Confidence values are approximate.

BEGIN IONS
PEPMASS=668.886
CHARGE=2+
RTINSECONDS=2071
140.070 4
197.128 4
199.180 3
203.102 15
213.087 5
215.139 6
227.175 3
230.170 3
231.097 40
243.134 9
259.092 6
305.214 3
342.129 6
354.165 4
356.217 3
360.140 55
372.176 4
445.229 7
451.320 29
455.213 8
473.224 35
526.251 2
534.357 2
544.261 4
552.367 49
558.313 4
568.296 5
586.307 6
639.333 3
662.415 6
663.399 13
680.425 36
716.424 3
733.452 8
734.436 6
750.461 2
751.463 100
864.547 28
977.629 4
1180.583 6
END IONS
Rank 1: TEELIAQTK[TMTpro] (confidence 99%)
Calculated mass: 1335.7570 Da; Bond coverage: 7 of 8; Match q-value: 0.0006; From protein: Neurolysin, mitochondrial (Nln, Q91YP2); Position in protein: 61-69; Organism: Mus musculus; Neutral mass: 1335.757 Da; Order not shown by the fragments: T1-E2
Assignments: int. LI-CO (199.180), a2 (203.102), b2-H2O (213.087), int. EL-CO (215.139), int. LI (227.175), b2 (231.097), int. EL (243.134), int. EE (259.092), tag ion (305.214), b3-H2O (342.129), int. EEL-H2O (354.165), int. ELI (356.217), b3 (360.140), int. EEL (372.176), a4 (445.229), y1 (451.320), b4-H2O (455.213), b4 (473.224), y2-H2O (534.357), y2 (552.367), a5 (558.313), b5-H2O (568.296), b5 (586.307), b6-H2O (639.333), y3-H2O (662.415), y3-NH3 (663.399), y3 (680.425), y4-H2O (733.452), y4-NH3 (734.436), y4 (751.463), y5 (864.547), y6 (977.629)

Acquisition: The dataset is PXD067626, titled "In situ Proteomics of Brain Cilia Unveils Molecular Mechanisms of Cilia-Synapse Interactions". The sample material stems from Mus musculus. Conditions of this sample: extract: streptavidin-enriched biotinylated proteins; fraction: fraction 1. Enzyme: trypsin. Ion dissociation was performed by HCD.